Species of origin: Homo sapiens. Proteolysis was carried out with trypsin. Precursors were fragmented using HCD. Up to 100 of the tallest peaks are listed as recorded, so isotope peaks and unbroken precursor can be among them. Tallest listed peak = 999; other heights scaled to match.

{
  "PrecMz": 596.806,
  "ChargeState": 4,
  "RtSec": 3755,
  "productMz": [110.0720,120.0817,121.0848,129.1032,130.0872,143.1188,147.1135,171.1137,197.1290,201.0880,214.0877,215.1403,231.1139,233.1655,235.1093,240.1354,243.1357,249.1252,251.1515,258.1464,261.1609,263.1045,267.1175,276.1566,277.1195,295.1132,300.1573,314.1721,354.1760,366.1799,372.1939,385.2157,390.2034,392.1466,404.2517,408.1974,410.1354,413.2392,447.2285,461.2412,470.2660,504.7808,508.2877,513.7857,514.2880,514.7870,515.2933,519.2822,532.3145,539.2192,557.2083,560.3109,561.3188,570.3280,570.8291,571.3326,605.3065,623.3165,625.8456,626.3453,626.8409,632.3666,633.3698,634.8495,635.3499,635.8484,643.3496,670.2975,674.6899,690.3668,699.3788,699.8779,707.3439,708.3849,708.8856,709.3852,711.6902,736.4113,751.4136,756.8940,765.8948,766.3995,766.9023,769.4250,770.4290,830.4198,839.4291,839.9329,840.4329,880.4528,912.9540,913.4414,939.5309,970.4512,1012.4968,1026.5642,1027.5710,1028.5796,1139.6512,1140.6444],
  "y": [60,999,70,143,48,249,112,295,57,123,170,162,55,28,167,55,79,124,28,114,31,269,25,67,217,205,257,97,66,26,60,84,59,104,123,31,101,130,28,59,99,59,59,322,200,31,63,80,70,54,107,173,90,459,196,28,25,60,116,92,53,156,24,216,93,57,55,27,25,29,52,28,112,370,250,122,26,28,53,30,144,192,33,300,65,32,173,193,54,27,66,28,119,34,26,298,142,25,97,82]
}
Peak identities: {"110.0720": "imm H", "120.0817": "imm F", "121.0848": "imm F isotope", "129.1032": "y1-H2O", "130.0872": "y1-NH3", "143.1188": "a2", "147.1135": "y1", "171.1137": "b2", "201.0880": "int. AE", "215.1403": "int. EL-CO", "233.1655": "int. LF-CO", "235.1093": "int. FD-CO", "243.1357": "int. EL", "249.1252": "int. FE-CO", "251.1515": "int. IH", "258.1464": "y2-H2O", "261.1609": "int. LF", "263.1045": "int. FD", "267.1175": "int. FM[+15.9949]-CO", "276.1566": "y2", "277.1195": "int. FE", "295.1132": "int. FM[+15.9949]", "300.1573": "b3", "314.1721": "int. AEL", "366.1799": "int. HLD", "372.1939": "int. ELF-H2O", "385.2157": "y6²⁺", "390.2034": "int. ELF", "392.1466": "int. DFE", "404.2517": "y3", "408.1974": "int. LFM[+15.9949]", "413.2392": "b4", "461.2412": "int. AELF", "470.2660": "y8²⁺", "504.7808": "y9-H2O²⁺", "513.7857": "y9²⁺", "514.2880": "y9²⁺ isotope", "514.7870": "y9²⁺ 2nd isotope", "519.2822": "y4", "532.3145": "a5", "539.2192": "int. FDFE", "557.2083": "int. FM[+15.9949]FD", "560.3109": "b5", "561.3188": "b5 isotope", "570.3280": "y10²⁺", "570.8291": "y10²⁺ isotope", "571.3326": "y10²⁺ 2nd isotope", "625.8456": "y11-H2O²⁺", "626.3453": "y11-H2O²⁺ isotope", "626.8409": "y11-H2O²⁺ 2nd isotope", "632.3666": "y5", "633.3698": "y5 isotope", "634.8495": "y11²⁺", "635.3499": "y11²⁺ isotope", "635.8484": "y11²⁺ 2nd isotope", "643.3496": "b6-CH4SO", "699.3788": "y12-H2O²⁺", "699.8779": "y12-H2O²⁺ isotope", "707.3439": "b6", "708.3849": "y12²⁺", "708.8856": "y12²⁺ isotope", "709.3852": "y12²⁺ 2nd isotope", "751.4136": "y6-H2O", "756.8940": "y13-H2O²⁺", "765.8948": "y13²⁺", "766.3995": "y13²⁺ isotope", "766.9023": "y13²⁺ 2nd isotope", "769.4250": "y6", "770.4290": "y6 isotope", "830.4198": "y14-H2O²⁺", "839.4291": "y14²⁺", "839.9329": "y14²⁺ isotope", "840.4329": "y14²⁺ 2nd isotope", "912.9540": "y15²⁺", "939.5309": "y8", "1026.5642": "y9", "1027.5710": "y9 isotope", "1028.5796": "y9 2nd isotope", "1139.6512": "y10"}
Possible peptides:
#1 VAELFM[+15.9949]FDFEISGIHLDKEK | 99%
Modified residues: oxidation on M6; Share of listed intensity explained: 91%; Bond coverage: 17 of 19; Protein match: Mitochondrial intermediate peptidase (MIPEP, Q99797); Protein positions: 182-201; Taxon: Homo sapiens; Measured neutral mass: 2383.195 Da; Order taken from the database: V1-A2, G13-I14